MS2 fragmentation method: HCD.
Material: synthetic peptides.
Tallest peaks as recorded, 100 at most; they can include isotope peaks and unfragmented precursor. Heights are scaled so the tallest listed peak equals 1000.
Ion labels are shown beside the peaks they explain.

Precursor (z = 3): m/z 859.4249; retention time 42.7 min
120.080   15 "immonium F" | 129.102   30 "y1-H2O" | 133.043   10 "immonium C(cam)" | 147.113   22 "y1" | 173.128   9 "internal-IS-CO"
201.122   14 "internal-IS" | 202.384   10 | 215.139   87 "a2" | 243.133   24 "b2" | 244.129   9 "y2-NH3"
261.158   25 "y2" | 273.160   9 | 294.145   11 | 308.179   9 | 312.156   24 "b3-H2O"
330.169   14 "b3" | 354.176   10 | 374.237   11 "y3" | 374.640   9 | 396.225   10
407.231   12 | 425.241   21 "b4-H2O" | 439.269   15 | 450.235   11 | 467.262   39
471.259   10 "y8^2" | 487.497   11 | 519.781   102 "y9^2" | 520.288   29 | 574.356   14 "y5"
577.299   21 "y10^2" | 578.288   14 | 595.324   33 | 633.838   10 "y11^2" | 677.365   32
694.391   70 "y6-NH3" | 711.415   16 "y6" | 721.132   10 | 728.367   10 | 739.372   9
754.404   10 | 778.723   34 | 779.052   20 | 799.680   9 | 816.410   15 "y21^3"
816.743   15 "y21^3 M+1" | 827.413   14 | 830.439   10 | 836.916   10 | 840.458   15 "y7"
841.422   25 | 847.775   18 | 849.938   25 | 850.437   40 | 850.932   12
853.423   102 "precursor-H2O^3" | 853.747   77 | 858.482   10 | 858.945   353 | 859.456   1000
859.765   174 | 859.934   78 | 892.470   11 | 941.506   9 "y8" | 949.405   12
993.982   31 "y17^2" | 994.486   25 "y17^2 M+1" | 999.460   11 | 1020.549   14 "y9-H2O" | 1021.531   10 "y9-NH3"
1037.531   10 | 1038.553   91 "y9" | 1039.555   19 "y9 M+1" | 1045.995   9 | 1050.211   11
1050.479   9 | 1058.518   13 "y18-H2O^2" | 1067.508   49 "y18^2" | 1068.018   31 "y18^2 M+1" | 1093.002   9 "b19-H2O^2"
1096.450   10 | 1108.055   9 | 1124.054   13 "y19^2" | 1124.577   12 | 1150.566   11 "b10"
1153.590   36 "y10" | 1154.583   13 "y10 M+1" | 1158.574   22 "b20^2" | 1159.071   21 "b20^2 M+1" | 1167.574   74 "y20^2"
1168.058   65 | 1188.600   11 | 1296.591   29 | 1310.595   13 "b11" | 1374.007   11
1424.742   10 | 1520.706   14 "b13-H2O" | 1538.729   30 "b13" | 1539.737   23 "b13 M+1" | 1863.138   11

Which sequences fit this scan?
  EISLFSKEESC(cam)LDPTEHSLLNK, 99%